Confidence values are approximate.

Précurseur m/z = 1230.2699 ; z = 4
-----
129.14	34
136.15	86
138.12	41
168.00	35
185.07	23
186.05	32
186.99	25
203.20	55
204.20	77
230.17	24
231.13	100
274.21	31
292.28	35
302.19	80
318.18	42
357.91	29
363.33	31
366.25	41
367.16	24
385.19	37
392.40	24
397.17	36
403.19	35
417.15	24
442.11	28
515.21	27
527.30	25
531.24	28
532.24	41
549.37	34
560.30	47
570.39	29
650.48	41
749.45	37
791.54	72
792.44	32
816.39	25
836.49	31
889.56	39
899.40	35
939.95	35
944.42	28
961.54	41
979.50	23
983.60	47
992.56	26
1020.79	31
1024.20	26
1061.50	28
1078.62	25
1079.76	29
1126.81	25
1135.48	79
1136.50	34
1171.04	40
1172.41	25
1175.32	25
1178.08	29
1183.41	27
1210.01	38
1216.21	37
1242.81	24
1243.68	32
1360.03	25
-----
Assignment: unassigned
Neutral mass: 4917.050 Da

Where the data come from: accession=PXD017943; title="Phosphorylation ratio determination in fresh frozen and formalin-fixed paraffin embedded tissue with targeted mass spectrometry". Organism of origin: Homo sapiens. The instrument in this experiment was Orbitrap Fusion Lumos. Fragment masses are of low resolution, good to about 0.5 m/z.